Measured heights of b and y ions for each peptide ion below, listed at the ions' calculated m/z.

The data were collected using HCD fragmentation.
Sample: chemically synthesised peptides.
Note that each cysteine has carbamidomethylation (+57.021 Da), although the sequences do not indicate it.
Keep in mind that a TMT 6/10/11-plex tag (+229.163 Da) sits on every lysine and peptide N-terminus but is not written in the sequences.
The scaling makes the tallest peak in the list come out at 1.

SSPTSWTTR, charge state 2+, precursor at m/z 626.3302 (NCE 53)
848.426; 0.068 (y7)
689.367; 0.220 (b5)
650.326; 0.051 (y5)
602.335; 0.254 (b4)
563.294; 0.051 (y4)
404.234; 1.000 (b2)
377.214; 0.068 (y3)
317.202; 0.644 (b1)
276.167; 0.186 (y2)
175.119; 0.966 (y1)

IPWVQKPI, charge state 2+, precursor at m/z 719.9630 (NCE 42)
1096.672; 0.220 (y7)
999.619; 0.040 (y6)
853.513; 0.050 (b5)
813.540; 0.160 (y5)
725.455; 0.080 (b4)
714.471; 0.180 (y4)
626.386; 0.110 (b3)
605.889; 0.040 (b6++)
586.413; 0.260 (y3)
440.307; 0.060 (b2)
343.254; 1.000 (b1)
229.155; 0.080 (y2)

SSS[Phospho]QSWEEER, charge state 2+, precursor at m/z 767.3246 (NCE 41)
1101.445; 0.020 (b7)
963.417; 0.020 (y7)
835.358; 0.060 (y6)
748.326; 0.060 (y5)
562.247; 0.060 (y4)
433.204; 0.240 (y3)
404.234; 0.170 (b2)
317.202; 0.380 (b1)
304.162; 0.670 (y2)
175.119; 1.000 (y1)

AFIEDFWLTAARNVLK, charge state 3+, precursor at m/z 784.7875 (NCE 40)
1791.995; 0.030 (y13)
1662.953; 0.040 (y12)
1400.858; 0.080 (y10)
1352.709; 0.030 (b9)
1251.661; 0.080 (b8)
1214.778; 0.130 (y9)
1138.577; 0.200 (b7)
1101.694; 0.140 (y8)
1026.578; 0.140 (y15++)
1000.646; 0.070 (y7)
989.043; 0.030 (b15++)
953.043; 0.090 (y14++)
952.498; 0.660 (b6)
932.501; 0.060 (b14++)
929.609; 0.050 (y6)
896.501; 0.100 (y13++)
882.967; 0.040 (b13++)
858.572; 0.030 (y5)
831.980; 0.090 (y12++)
825.946; 0.050 (b12++)
805.429; 1.000 (b5)
774.467; 0.470 (y11++)
702.471; 0.230 (y4)
700.932; 0.070 (y10++)
690.402; 0.200 (b4)
607.893; 0.050 (y9++)
588.428; 0.120 (y3)
561.360; 0.260 (b3)
551.351; 0.050 (y8++)
500.827; 0.060 (y7++)
489.360; 0.420 (y2)
465.308; 0.030 (y6++)
448.276; 0.520 (b2)
429.790; 0.010 (y5++)
376.276; 0.560 (y1)
301.207; 0.530 (b1)

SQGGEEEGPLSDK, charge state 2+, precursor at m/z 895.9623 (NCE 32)
1474.722; 0.050 (y12)
1415.649; 0.400 (b12)
1346.664; 0.130 (y11)
1300.622; 0.050 (b11)
1289.642; 0.050 (y10)
1232.621; 0.030 (y9)
1213.590; 0.110 (b10)
1103.578; 0.120 (y8)
1100.506; 0.020 (b9)
1003.453; 0.160 (b8)
974.536; 0.150 (y7)
946.432; 0.420 (b7)
845.493; 0.430 (y6)
817.389; 0.280 (b6)
788.472; 0.170 (y5)
691.419; 0.020 (y4)
688.346; 0.200 (b5)
578.335; 0.240 (y3)
559.304; 0.060 (b4)
502.282; 0.090 (b3)
491.303; 0.130 (y2)
445.261; 0.200 (b2)
376.276; 1.000 (y1)
317.202; 0.180 (b1)

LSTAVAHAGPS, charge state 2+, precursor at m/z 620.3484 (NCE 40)
909.536; 0.030 (b7)
772.477; 1.000 (b6)
701.440; 0.720 (b5)
638.326; 0.010 (y7)
602.371; 0.610 (b4)
539.257; 0.010 (y6)
531.334; 0.150 (b3)
519.301; 0.040 (b9++)
490.790; 0.060 (b8++)
468.220; 0.060 (y5)
455.271; 0.170 (b7++)
430.286; 0.070 (b2)
343.254; 0.100 (b1)
331.161; 0.020 (y4)
260.124; 0.080 (y3)
203.103; 0.330 (y2)

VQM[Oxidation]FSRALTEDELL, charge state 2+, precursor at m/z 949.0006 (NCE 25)
883.453; 1.000 (b13++)
826.911; 0.714 (b12++)
762.390; 0.857 (b11++)
704.876; 0.143 (b10++)
329.239; 0.143 (b1)

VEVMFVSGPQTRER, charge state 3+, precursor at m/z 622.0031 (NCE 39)
934.527; 0.077 (b6)
930.475; 0.115 (y8)
845.445; 0.115 (b13++)
843.443; 0.077 (y7)
835.459; 0.500 (b5)
780.924; 0.038 (b12++)
768.385; 0.115 (y13++)
703.864; 0.077 (y12++)
688.390; 1.000 (b4)
654.330; 0.077 (y11++)
588.810; 0.077 (y10++)
557.350; 0.885 (b3)
515.275; 0.077 (y9++)
465.741; 0.154 (y8++)
458.281; 0.461 (b2)
422.225; 0.154 (y7++)
393.714; 0.154 (y6++)
329.239; 0.192 (b1)
304.162; 0.115 (y2)
175.119; 0.500 (y1)

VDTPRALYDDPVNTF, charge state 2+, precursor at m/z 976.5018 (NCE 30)
1571.827; 0.020 (b12)
1508.738; 0.030 (y13)
1407.690; 0.020 (y12)
1375.706; 0.090 (b10)
1260.679; 0.040 (b9)
982.588; 0.010 (b7)
893.962; 0.080 (b14++)
843.438; 0.170 (b13++)
786.417; 0.090 (b12++)
736.883; 0.060 (b11++)
692.325; 0.010 (y6)
688.356; 1.000 (b10++)
630.843; 0.240 (b9++)
577.298; 0.070 (y5)
573.329; 0.010 (b8++)
545.313; 0.020 (b3)
444.266; 0.150 (b2)
381.177; 0.020 (y3)
329.239; 0.030 (b1)
267.134; 0.030 (y2)